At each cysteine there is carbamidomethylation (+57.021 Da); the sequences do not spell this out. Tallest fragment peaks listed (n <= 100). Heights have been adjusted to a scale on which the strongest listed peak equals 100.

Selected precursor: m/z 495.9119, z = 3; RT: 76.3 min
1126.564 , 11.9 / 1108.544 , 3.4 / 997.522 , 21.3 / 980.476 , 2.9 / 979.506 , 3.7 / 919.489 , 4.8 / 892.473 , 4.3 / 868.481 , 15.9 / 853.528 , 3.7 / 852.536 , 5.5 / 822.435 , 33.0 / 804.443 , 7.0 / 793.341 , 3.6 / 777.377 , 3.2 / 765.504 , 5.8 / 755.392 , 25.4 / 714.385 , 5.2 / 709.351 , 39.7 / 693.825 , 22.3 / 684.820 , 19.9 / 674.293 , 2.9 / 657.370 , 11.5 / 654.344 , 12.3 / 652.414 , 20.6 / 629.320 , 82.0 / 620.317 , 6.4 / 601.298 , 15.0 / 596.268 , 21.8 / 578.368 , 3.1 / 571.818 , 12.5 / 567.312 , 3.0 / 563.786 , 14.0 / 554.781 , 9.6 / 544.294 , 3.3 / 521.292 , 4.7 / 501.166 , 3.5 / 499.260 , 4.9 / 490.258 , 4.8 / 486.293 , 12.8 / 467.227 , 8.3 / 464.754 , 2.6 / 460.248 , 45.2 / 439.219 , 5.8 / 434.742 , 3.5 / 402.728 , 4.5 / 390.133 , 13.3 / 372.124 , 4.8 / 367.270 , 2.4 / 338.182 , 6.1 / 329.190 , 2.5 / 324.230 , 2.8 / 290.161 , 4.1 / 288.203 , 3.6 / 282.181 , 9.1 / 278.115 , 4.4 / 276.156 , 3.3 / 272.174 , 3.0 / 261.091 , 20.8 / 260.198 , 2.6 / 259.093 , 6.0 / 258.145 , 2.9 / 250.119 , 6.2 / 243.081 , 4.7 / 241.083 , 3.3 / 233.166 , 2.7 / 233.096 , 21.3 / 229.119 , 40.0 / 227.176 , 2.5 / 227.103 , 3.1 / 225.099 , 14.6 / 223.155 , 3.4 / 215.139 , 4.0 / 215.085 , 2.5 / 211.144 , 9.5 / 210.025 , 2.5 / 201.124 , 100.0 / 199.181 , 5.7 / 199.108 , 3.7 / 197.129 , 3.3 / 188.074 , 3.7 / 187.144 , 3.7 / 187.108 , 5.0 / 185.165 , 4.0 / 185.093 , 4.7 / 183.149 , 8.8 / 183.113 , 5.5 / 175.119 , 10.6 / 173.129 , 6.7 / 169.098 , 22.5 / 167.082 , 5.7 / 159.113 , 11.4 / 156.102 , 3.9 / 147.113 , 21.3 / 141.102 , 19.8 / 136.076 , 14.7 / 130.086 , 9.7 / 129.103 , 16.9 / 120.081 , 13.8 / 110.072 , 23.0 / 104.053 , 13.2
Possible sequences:
1. VEMEELTSKYEK | near certain
Chemical formula: C64H104N14O24S; Monoisotopic mass: 1484.7069 Da; Mass error: +4.7 ppm; Intensity explained: 38%; Protein match: Golgin subfamily A member 4 (GOLGA4, Q13439); Location: 1872-1883; Taxon: Homo sapiens; Residues the ladder does not order: none
Assigned peaks: imm(M) (104.053), y1-H2O (129.103), y1-NH3 (130.086), imm(Y) (136.076), y1 (147.113), a2 (201.124), b2 (229.119), y2-H2O (258.145), y2 (276.156), EME-H2O internal (372.124), EME internal (390.133), y7^2 (434.742), y3 (439.219), y8-H2O^2 (490.258), y8^2 (499.260), y9-H2O^2 (554.781), y9^2 (563.786), y4 (567.312), y5 (654.344), y11-H2O^2 (684.820), y11^2 (693.825), y6 (755.392), y7 (868.481), y8-H2O (979.506), y8 (997.522), y9-H2O (1108.544), y9 (1126.564)

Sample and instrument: Organism: Homo sapiens. Conditions of this sample: material: glioblastoma cell line cells. Fragmentation by HCD.